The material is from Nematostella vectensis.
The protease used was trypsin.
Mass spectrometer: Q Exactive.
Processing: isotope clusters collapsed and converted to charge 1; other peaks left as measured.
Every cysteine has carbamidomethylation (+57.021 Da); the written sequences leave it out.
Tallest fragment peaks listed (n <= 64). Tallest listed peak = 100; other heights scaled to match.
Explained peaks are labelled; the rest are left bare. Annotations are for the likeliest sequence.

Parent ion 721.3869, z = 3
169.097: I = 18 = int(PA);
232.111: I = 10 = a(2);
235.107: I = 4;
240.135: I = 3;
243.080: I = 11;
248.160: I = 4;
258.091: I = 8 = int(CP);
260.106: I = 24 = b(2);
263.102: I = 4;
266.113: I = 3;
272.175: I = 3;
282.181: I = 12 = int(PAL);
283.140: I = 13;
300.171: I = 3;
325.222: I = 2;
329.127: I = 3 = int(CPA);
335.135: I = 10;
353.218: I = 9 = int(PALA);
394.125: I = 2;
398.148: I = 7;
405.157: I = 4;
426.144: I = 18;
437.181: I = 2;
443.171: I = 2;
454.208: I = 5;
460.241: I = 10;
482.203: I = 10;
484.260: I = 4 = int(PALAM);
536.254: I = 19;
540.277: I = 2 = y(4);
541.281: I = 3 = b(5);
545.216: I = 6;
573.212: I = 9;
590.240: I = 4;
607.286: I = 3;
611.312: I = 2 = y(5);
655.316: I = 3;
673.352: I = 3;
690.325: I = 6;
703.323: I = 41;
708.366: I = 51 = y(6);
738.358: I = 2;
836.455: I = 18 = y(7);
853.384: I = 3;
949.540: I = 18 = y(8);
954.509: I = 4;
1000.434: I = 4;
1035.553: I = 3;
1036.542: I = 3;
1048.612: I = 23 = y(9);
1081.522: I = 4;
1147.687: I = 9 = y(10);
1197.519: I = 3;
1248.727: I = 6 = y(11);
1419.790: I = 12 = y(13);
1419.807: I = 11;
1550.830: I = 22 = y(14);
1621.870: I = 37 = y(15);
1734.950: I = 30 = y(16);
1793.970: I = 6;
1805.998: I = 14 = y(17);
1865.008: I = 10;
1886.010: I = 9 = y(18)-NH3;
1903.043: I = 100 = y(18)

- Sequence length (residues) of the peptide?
  20 residues.

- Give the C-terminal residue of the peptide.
  R, arginine.

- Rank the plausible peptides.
  VCPALAMGNTVVLKPATYTR (0.99)

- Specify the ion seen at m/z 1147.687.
  It is y(10) at m/z 1147.687: the last 10 residues (VVLKPATYTR), charge 1+.